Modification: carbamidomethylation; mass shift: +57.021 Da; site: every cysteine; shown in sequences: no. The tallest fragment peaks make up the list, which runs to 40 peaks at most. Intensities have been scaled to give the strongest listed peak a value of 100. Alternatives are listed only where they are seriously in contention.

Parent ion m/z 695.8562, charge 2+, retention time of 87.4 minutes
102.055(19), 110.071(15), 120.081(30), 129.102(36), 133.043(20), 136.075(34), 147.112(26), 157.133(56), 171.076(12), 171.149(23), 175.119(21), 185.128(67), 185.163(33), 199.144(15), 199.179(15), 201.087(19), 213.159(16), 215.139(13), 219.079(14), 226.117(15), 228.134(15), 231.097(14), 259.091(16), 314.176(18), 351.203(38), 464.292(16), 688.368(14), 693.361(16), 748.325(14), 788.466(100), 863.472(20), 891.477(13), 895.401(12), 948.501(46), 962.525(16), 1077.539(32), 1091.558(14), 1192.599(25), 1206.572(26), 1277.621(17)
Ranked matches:
1. LAEECPNLIGFK	99%
Modifications: only the fixed ones
Formula: C62H99N15O19S
Calculated mass: 1389.6962 Da
Precursor error: +1.2 ppm
Backbone bonds with an ion: 8 of 11
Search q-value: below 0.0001
Measured neutral mass: 1389.698 Da
Order not fixed by the main ion series: P6-L8, G10-F11
Explained peaks:
y1	147.11
y3	351.20
y4	464.29
y7	788.47
y8	948.50
y9	1077.54
y10	1206.57
y11	1277.62
b2	185.13
b3	314.18
y1-H2O	129.10
a2	157.13
internal AE	201.09
internal NL	228.13
internal EE-CO	231.10
internal EE	259.09
immonium E	102.06
immonium F	120.08
immonium C(cam)	133.04

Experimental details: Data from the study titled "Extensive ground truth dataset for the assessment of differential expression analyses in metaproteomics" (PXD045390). Peptides were generated by digestion with trypsin. Fragmentation by HCD; spectra measured on Orbitrap Exploris 480.